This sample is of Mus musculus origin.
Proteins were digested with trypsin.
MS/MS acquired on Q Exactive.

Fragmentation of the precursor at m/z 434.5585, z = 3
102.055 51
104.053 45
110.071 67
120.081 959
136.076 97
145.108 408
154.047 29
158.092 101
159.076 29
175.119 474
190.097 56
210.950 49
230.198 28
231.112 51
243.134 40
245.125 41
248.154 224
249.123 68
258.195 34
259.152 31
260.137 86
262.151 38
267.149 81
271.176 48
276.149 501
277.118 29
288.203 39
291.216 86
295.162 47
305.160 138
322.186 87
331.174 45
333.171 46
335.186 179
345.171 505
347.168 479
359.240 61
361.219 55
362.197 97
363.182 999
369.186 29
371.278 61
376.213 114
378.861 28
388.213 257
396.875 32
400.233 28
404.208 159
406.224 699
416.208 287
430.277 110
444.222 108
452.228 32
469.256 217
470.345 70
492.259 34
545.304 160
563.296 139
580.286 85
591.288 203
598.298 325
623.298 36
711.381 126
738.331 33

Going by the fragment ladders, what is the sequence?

Since the precursor at m/z 434.5585 has charge 3+, its neutral mass is 1300.654 Da.

y series, reading in from the C-terminus, initial value water plus a proton (19.018):
y1 175.119: +156.101 = R
y2 322.186: +147.067 = F
y3 469.256: +147.070 = F
y4 598.298: +129.042 = E
y5 711.381: +113.083 = L/I
Remainder from the last y ion to MH+: 590.28 = residues left unassigned

From the N-terminus, the b series, with one proton (1.007) as its origin:
b2 347.168: +346.161 = possibly A + M, or D + S, after taking off the terminal +144.10 (order not shown)
b3 444.222: +97.054 = P
b4 591.288: +147.066 = F

The steps fix [gap 346.161]PFLEFFR, where a mass stands for residues that they leave open. Mass does not tell L from I, so L stands for either.

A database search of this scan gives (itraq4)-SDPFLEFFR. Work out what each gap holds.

346.161 = (itraq4)-SD (calculated 346.161)
Whole peptide: calculated 1300.657 Da, measured 1300.654.

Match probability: 0.99
Explained peaks: {"imm(E)": 102.055, "imm(F)": 120.081, "tag ion": 145.108, "y1-NH3": 158.092, "y1": 175.119, "y2-NH3": 305.160, "y2": 322.186, "b2": 347.168, "b3": 444.222, "y3-NH3": 452.228, "y3": 469.256, "a4": 563.296, "y4-H2O": 580.286, "b4": 591.288, "y4": 598.298, "y5": 711.381}